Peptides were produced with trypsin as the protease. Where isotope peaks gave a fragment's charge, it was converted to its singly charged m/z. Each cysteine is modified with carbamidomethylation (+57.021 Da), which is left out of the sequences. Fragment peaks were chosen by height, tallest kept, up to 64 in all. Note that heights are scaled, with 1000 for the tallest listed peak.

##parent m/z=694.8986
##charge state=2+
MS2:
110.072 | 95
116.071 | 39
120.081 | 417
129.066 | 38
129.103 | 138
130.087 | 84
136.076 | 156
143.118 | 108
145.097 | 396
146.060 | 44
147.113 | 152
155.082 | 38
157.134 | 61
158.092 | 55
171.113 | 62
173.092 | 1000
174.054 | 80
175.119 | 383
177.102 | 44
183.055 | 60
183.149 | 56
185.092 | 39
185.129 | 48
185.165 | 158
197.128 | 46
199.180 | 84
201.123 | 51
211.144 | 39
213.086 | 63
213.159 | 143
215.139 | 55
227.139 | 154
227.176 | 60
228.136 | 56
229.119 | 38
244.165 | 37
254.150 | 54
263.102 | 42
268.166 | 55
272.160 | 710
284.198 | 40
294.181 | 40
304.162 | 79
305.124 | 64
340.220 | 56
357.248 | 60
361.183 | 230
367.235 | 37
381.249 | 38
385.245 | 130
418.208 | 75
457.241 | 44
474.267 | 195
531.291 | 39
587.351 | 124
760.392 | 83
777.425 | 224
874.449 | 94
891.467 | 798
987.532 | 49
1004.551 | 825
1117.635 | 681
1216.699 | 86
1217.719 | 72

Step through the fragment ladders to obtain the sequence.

From precursor m/z 694.8986 and charge 2+, the neutral mass comes to 1387.783 Da.

Reading the y ions from the C-terminus, with water plus a proton (19.018) as the start:
y1 175.119: +156.101 = R
y2 304.162: +129.043 = E
y3 361.183: +57.021 = G
y4 474.267: +113.084 = L/I
y5 587.351: +113.084 = L/I
y6 777.425: +190.074 = W(+3.99)
y7 891.467: +114.042 = N
y8 1004.551: +113.084 = L/I
y9 1117.635: +113.084 = L/I
y10 1216.699: +99.064 = V
From the final y ion to the whole peptide (MH+): 172.09 = a gap that could be A + T

Start at 1.007 (a proton) and follow the b series from the N-terminus:
b2 173.092: +172.085 = a gap that could be A + T
b3 272.160: +99.068 = V
b4 385.245: +113.085 = L/I

These singly charged ions give only part of the sequence: <gap 172.085>VLLNW[Trp->Kynurenin]LLGER. Leu and Ile weigh the same, so both are written L.

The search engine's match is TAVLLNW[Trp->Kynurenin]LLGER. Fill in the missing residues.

TA accounts for the 172.085 gap (calc. 172.085).
Peptide mass: 1387.782 Da (calculated).

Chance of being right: 0.90
Peak annotations:
  143.118 AV-CO internal
  145.097 a2
  155.082 b2-H2O
  158.092 y1-NH3
  171.113 AV internal
  173.092 b2
  175.119 y1
  185.165 VL-CO internal
  199.180 LL-CO internal
  213.159 VL internal
  227.176 LL internal
  228.136 LN internal
  244.165 a3
  254.150 b3-H2O
  272.160 b3
  284.198 AVL internal
  304.162 y2
  305.124 NW[Trp->Kynurenin] internal
  357.248 a4
  361.183 y3
  367.235 b4-H2O
  385.245 b4
  418.208 LNW[Trp->Kynurenin] internal
  457.241 y4-NH3
  474.267 y4
  531.291 LLNW[Trp->Kynurenin] internal
  587.351 y5
  760.392 y6-NH3
  777.425 y6
  874.449 y7-NH3
  891.467 y7
  987.532 y8-NH3
  1004.551 y8
  1117.635 y9
  1216.699 y10